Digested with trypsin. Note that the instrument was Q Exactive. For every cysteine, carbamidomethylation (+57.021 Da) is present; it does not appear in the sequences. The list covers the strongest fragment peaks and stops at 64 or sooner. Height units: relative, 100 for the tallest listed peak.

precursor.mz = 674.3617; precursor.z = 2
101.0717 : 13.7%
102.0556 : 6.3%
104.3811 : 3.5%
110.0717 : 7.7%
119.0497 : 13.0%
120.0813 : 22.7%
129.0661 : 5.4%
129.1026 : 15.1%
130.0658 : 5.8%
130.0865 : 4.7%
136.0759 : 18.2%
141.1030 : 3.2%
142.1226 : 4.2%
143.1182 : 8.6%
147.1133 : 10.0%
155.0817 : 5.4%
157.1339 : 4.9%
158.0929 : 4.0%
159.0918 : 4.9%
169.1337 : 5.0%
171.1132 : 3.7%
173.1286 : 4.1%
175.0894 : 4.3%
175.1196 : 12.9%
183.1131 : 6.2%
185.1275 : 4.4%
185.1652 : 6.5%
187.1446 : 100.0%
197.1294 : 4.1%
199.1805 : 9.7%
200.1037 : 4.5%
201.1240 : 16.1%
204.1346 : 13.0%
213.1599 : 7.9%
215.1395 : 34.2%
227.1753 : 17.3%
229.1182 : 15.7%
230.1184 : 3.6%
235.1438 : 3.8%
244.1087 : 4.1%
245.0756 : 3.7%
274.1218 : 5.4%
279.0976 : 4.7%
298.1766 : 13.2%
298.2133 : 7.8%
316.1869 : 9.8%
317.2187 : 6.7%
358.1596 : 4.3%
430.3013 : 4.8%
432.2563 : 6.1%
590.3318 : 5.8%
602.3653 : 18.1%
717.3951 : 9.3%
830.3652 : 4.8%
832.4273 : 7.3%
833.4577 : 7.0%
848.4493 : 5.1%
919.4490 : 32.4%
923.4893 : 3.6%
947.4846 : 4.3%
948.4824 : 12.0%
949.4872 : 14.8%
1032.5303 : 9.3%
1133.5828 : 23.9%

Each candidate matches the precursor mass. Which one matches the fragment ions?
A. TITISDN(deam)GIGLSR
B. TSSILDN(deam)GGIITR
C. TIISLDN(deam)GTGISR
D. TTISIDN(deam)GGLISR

A, namely TITISDN(deam)GIGLSR. b and y ions with a match: 10 for A, 1 for B, 5 for C and 6 for D.

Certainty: very high
Identified fragments: 143.1182 int(GI-CO) | 158.0929 y1-NH3 | 171.1132 int(GI) | 173.1286 int(IS-CO) | 175.1196 y1 | 183.1131 int(IS-H2O) | 187.1446 a2 | 197.1294 b2-H2O | 201.1240 int(IS) | 215.1395 b2 | 298.1766 b3-H2O | 316.1869 b3 | 432.2563 y4 | 602.3653 y6 | 717.3951 y7 | 832.4273 y8 | 919.4490 y9 | 1032.5303 y10 | 1133.5828 y11